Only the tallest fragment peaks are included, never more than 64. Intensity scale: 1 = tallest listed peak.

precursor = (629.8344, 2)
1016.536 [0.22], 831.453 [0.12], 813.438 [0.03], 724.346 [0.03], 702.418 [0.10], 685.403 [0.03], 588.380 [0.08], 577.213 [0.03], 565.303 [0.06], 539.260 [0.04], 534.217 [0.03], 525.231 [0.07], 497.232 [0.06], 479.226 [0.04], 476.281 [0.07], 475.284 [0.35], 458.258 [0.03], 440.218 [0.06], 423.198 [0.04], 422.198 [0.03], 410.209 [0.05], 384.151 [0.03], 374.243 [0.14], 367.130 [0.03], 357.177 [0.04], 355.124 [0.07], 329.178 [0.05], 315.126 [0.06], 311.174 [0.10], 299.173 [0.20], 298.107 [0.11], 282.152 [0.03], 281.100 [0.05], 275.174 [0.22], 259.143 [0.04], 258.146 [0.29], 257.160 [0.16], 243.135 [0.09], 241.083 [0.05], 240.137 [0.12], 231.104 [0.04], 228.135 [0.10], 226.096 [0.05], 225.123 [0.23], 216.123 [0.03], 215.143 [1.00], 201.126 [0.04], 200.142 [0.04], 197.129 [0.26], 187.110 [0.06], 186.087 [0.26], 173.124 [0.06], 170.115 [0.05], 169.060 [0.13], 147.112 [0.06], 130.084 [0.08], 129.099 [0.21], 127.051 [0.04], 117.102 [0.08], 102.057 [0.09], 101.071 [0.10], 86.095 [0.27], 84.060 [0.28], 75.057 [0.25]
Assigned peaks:
147.112 → y1 +K
275.174 → y2 +Q
374.243 → y3 +V
475.284 → y4 +T
588.380 → y5 +I
702.418 → y6 +N
831.453 → y7 +E
1016.536 → y9 +GQ
565.303 → y10²⁺ +I
243.135 → b2 +EI
130.084 → y1-NH3
257.160 → y2-H2O
258.146 → y2-NH3
458.258 → y4-NH3
685.403 → y6-NH3
813.438 → y7-H2O
225.123 → b2-H2O
282.152 → b3-H2O
410.209 → b4-H2O
539.260 → b5-H2O
102.057 → a1
215.143 → a2
186.087 → GQ internal
200.142 → NI-CO internal
201.126 → TV internal
228.135 → NI internal
299.173 → IGQ internal
311.174 → NIT-H2O internal
315.126 → GQE internal
329.178 → NIT internal
357.177 → ENI internal
86.095 → imm. L/I
101.071 → imm. Q
476.281 → y4 M+1
First choice: EIGQENITVQK
ID confidence: near certain
Modifications: none; Molecular formula: C53H91N15O20; Mass error: -1.8 ppm; Intensity explained: 67%; Bonds covered: 9 of 10; Precursor neutral mass: 1257.654 Da; Residues whose order the peaks leave open: G3-Q4

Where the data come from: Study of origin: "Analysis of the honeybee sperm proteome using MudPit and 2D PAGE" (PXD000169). The biological material was derived from Apis mellifera. The study catalogues the proteins of honeybee sperm. Sperm was separated from seminal fluid of pooled ejaculates from sexually mature males and analysed by 2D PAGE with LC-MS of spots and by gel-free MudPIT. Sample details: material: sperm; time: adult male, 2-3 weeks after emergence; method: MudPIT, strong cation exchange then C18, Agilent QTOF. Protease: trypsin.